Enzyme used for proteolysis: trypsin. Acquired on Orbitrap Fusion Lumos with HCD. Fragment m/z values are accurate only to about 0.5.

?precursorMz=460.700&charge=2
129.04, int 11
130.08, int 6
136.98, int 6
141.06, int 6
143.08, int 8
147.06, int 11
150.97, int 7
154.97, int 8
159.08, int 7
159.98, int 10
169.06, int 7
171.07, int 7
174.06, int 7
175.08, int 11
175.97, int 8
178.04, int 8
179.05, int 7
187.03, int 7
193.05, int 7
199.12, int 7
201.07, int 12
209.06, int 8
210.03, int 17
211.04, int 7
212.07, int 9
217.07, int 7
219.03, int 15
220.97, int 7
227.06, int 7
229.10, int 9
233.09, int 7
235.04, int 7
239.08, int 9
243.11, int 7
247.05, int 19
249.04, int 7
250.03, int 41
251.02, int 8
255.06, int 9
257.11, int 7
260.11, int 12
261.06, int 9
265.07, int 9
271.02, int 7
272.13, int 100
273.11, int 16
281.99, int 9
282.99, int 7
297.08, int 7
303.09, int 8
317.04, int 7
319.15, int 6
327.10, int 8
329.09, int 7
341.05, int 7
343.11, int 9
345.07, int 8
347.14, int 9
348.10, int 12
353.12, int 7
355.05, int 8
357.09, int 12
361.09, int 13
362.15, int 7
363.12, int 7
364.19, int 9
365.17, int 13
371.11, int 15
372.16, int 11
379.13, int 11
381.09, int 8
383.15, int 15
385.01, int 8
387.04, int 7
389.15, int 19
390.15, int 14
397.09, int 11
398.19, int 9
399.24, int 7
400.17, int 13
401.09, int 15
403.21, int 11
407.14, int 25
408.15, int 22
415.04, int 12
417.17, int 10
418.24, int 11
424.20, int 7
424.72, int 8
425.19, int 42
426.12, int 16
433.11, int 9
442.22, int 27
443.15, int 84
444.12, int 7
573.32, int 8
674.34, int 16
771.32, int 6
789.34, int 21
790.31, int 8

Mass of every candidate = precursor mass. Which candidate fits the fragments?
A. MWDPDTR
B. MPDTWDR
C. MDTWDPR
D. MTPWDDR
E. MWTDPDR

Answer: C

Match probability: 0.99
Marked peaks: y1 = 175.08, y2 = 272.13, y4 = 573.32, y5 = 674.34, y6 = 789.34, b2 = 247.05, b3 = 348.10, y6-18 = 771.32, b2-18 = 229.10, a2 = 219.03, immonium W = 159.08, y6 isotope = 790.31